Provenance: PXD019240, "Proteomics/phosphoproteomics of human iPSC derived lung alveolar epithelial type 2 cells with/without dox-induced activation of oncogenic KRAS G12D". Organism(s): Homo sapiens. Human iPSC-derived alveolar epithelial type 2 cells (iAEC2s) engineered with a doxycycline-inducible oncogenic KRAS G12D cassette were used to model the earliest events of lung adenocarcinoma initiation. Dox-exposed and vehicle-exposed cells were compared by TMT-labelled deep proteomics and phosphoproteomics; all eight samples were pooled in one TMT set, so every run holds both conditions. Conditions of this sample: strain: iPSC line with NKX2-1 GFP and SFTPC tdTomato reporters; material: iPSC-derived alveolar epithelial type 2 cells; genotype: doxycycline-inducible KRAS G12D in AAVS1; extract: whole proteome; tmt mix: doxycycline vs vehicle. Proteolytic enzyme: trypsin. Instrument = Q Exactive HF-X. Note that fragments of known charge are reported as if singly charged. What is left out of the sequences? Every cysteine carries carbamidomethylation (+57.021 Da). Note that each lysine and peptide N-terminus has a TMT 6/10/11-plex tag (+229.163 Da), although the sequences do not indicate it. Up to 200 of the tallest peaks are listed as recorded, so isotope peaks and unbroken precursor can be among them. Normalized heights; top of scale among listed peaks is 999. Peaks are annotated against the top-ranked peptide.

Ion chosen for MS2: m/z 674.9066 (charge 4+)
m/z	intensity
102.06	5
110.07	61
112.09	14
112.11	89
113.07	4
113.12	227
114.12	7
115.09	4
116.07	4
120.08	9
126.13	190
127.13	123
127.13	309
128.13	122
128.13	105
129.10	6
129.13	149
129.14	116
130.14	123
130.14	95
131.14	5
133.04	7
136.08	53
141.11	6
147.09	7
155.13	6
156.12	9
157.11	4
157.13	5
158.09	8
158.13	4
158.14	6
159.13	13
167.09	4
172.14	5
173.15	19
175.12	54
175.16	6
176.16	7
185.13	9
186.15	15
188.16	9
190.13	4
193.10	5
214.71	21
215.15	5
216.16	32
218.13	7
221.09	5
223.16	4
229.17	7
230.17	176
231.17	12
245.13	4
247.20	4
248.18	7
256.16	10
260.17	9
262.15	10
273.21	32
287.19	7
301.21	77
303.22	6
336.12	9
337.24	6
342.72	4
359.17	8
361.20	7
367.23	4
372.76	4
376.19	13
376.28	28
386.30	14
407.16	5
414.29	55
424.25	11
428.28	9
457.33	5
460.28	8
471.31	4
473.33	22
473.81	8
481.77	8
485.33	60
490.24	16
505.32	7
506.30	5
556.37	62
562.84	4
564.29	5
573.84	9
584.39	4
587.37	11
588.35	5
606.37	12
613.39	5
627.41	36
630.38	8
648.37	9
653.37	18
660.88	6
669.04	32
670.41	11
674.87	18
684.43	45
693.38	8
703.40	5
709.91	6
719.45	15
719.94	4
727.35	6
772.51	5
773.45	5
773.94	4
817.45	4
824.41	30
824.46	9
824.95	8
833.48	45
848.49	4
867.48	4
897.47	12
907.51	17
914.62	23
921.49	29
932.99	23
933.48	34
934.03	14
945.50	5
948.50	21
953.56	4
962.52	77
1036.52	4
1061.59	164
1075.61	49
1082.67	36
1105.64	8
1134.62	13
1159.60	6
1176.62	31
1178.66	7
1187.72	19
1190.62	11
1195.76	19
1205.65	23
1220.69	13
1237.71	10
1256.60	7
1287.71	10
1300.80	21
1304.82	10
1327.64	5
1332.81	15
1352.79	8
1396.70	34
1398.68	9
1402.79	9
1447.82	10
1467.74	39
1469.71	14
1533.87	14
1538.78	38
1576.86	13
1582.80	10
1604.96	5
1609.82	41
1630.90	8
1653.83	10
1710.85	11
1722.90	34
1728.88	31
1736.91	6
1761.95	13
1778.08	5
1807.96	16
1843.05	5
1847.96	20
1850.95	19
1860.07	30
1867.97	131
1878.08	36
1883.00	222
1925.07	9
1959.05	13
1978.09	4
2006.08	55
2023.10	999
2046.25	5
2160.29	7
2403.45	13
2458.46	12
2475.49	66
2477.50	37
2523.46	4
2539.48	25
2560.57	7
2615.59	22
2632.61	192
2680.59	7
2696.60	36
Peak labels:
imm. H	110.07
reporter	126.13
reporter	127.13
reporter	127.13
reporter	128.13
reporter	128.13
reporter	129.13
reporter	129.14
reporter	130.14
reporter	130.14
reporter	131.14
tag ion	230.17
tag ion isotope	231.17
y1	376.28
b4 2+	460.28
y2	473.33
b6 2+	573.84
y3	587.37
b7 2+	630.38
prec-H2O 4+	670.41
b3	772.51
b6-CH4SO	1082.67
y6	1187.72
b7-CH4SO	1195.76
y7	1300.80
b8-CH4SO	1332.81
y11	1778.08
b12-CH4SO	2046.25
b13-CH4SO	2160.29
prec	2696.60
Likeliest peptide: NKAM(+15.99)INLHIQKDNPK - very likely
Modifications: oxidation on M4 | Monoisotopic mass: 2695.5979 Da | Precursor error: -0.2 ppm | Protein's organism: Homo sapiens | Residues whose order the peaks leave open: N1-A3, I5-N6, Q10-D12